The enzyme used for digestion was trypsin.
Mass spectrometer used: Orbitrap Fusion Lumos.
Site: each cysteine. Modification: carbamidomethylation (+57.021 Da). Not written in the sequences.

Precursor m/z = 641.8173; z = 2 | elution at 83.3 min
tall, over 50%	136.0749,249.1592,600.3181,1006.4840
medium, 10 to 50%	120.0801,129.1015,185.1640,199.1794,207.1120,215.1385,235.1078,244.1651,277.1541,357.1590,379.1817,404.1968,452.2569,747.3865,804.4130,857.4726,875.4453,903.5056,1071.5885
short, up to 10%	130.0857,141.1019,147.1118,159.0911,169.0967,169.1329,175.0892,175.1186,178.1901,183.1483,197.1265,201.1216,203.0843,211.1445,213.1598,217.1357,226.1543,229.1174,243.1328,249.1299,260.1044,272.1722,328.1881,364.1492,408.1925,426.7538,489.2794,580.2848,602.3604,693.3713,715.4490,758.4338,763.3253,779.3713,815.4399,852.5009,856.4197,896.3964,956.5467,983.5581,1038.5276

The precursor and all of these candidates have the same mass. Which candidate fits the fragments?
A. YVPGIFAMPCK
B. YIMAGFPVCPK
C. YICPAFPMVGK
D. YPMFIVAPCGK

Answer: B
The number of matched b and y ions is 2 for A, 10 for B, 3 for C and 1 for D.

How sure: very high
Fragment ions: 147.1118 y1, 244.1651 y2, 404.1968 y3, 600.3181 y5, 747.3865 y6, 804.4130 y7, 875.4453 y8, 1006.4840 y9, 277.1541 b2, 408.1925 b3, 129.1015 y1-H2O, 130.0857 y1-NH3, 226.1543 y2-H2O, 249.1592 a2, 169.1329 internal PV-CO, 175.0892 internal MA-CO, 197.1265 internal PV, 203.0843 internal MA, 260.1044 internal VC, 357.1590 internal PVC, 120.0801 immonium F, 136.0749 immonium Y